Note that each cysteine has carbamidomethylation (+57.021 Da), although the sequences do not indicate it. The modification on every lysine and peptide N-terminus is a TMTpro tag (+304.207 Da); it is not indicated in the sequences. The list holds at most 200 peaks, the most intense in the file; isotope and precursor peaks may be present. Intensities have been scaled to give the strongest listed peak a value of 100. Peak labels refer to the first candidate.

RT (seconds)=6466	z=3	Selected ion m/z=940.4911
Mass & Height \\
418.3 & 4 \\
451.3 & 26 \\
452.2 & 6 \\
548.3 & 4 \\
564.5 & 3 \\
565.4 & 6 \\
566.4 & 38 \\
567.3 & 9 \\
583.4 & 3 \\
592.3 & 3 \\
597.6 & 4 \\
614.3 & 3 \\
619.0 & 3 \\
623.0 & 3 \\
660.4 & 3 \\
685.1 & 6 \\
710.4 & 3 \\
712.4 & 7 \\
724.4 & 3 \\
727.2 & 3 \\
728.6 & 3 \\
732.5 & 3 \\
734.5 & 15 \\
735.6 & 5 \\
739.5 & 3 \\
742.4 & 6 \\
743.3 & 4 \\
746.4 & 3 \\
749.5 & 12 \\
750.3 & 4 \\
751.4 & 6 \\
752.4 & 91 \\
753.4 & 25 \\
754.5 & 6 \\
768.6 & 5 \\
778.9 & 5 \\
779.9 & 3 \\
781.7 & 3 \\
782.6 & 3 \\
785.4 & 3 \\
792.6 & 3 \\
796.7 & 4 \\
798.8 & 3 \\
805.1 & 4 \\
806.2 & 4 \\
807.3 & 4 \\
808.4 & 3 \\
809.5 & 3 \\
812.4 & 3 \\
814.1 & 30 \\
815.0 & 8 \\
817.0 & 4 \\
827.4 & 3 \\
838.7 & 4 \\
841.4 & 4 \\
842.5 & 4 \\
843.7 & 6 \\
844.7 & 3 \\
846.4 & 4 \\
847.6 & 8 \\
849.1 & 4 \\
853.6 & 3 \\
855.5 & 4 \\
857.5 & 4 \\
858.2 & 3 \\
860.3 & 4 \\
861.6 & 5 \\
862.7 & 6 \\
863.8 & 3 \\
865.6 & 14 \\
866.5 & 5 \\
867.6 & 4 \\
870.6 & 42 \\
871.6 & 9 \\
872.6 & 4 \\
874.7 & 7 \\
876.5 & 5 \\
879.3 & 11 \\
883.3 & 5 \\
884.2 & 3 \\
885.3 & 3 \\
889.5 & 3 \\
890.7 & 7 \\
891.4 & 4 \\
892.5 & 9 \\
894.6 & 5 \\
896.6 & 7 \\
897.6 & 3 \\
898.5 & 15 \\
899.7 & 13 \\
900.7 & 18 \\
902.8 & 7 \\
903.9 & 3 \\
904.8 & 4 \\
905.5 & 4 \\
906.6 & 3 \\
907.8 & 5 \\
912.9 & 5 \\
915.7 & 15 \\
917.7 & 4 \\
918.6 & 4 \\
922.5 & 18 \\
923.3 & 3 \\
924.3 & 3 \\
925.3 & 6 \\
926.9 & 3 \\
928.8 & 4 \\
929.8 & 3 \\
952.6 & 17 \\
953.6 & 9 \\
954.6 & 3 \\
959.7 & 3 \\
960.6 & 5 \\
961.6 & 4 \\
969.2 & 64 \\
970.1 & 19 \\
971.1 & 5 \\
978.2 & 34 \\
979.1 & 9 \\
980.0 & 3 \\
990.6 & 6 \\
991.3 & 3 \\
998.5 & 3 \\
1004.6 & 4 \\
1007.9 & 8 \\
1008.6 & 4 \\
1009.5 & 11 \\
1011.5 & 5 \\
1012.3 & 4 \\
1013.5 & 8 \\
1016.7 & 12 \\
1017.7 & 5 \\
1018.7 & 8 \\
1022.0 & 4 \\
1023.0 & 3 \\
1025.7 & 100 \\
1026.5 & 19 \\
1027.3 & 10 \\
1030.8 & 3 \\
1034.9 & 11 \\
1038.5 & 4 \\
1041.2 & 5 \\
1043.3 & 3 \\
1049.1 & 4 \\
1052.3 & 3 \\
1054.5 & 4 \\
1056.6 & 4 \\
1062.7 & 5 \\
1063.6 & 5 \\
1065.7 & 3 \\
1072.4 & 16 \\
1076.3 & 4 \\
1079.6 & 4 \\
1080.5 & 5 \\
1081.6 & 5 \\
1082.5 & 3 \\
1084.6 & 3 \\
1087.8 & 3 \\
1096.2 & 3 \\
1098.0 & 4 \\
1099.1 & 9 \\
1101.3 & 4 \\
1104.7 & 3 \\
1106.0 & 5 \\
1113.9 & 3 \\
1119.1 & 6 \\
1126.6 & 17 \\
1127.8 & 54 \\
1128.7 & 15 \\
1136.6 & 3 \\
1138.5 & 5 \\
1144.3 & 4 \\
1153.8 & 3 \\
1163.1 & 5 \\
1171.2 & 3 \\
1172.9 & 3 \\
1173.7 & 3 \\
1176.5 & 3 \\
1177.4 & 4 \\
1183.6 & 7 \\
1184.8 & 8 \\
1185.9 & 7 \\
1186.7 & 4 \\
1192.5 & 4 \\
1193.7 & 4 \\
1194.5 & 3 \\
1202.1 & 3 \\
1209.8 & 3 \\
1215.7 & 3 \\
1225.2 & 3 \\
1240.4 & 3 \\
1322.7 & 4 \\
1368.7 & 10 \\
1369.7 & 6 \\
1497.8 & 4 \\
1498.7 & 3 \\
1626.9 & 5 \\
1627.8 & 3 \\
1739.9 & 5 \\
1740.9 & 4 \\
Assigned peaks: 451.3 [y1 +K], 566.4 [y2 +D], 752.4 [y3 +W], 865.6 [y4 +L], 952.6 [y5 +S], 1080.5 [y6 +Q], 1193.7 [y7 +L], 1322.7 [y8 +E], 418.3 [b1 +L], 565.4 [b2 +M(+15.99)], 712.4 [b3 +F], 898.5 [b4 +W], 1013.5 [b5 +D], 1126.6 [b6 +L], 1183.6 [b7 +G], 1368.7 [b9 +GQ], 1497.8 [b10 +E], 749.5 [b10^2], 1626.9 [b11 +E], 814.1 [b11^2], 1739.9 [b12 +L], 870.6 [b12^2], 978.2 [b14^2 +QS], 1034.9 [b15^2 +L], 1127.8 [b16^2 +W], 734.5 [y3-H2O], 969.2 [b14-H2O^2], 1025.7 [b15-H2O^2], 452.2 [y1+i], 567.3 [y2+i], 735.6 [y3-H2O+i], 753.4 [y3+i], 866.5 [y4+i], 953.6 [y5+i], 1194.5 [y7+i], 1369.7 [b9+i], 1498.7 [b10+i], 1627.8 [b11+i], 1740.9 [b12+i]
Match: LM(+15.99)FWDLGGQEELQSLWDK (confidence 99%)
Formula: C117[13C]14H197N25[15N]4O37S
Calculated monoisotopic mass: 2818.4497 Da
Precursor error: +0.6 ppm
Intensity explained: 48%
Bond coverage: 16 of 17
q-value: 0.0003
Protein: ADP-ribosylation factor-related protein 1 (ARFRP1, Q13795)
Residues: 71-88
Neutral mass: 2818.451 Da

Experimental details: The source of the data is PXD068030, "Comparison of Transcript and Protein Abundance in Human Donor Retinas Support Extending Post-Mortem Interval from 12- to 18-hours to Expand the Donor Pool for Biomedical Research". The material is from Homo sapiens. Recorded for this sample: material: retina (macular punch inferior to fovea); mixed in multiplex: post-mortem interval 12 h and 18 h, 7 donors; fraction: high pH fraction 32% acetonitrile. The proteins had been digested by trypsin. Fragmentation was carried out by CID, with Orbitrap Eclipse as the instrument. Expect fragment mass errors of up to 0.5 m/z.